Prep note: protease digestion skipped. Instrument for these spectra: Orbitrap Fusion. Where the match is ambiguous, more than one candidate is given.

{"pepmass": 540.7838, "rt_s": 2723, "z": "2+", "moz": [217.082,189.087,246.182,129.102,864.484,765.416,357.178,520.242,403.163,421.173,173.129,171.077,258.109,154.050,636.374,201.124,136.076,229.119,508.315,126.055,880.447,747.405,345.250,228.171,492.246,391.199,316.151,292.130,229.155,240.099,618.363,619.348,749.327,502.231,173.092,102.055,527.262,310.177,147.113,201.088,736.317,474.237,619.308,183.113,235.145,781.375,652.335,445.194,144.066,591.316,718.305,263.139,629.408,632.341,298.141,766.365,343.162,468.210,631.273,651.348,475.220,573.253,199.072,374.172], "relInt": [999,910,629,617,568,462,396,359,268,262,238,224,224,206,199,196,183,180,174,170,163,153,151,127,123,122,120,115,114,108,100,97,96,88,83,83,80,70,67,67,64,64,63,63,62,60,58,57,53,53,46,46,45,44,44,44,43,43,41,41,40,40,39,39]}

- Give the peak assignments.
  y2 (246.182), y3 (345.250), y4 (508.315), y5 (636.374), y6 (765.416), y7 (864.484), b2 (217.082), b3 (316.151), b4 (445.194), b5 (573.253), b6 (736.317), y2-H2O (228.171), y2-NH3 (229.155), y5-NH3 (619.348), y5-NH3²⁺ (310.177), y6-H2O (747.405), b2-H2O (199.072), b3-H2O (298.141), b6-H2O (718.305), a2 (189.087), internal-EV-CO (201.124), internal-EV (229.119), internal-YV-CO (235.145), internal-EQ-H2O (240.099), internal-EQ (258.109), internal-YV (263.139), internal-QY (292.130), internal-VEQ (357.178), internal-QYV (391.199), internal-EQY-H2O (403.163), internal-EQY (421.173), internal-VEQY (520.242), immonium E (102.055), immonium Y (136.076)

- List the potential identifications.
  SEVEQYVKV (very strong, 99%)

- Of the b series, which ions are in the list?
  b2, b3, b4, b5 and b6.

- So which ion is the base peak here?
  That peak, m/z 217.082, is b2: the first 2 residues (SE), charge 1+.

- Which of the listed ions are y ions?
  y2, y3, y4, y5, y6 and y7.

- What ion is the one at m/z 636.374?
  The ion observed at m/z 636.374 is y5. It represents the last 5 residues (QYVKV), charge 1+.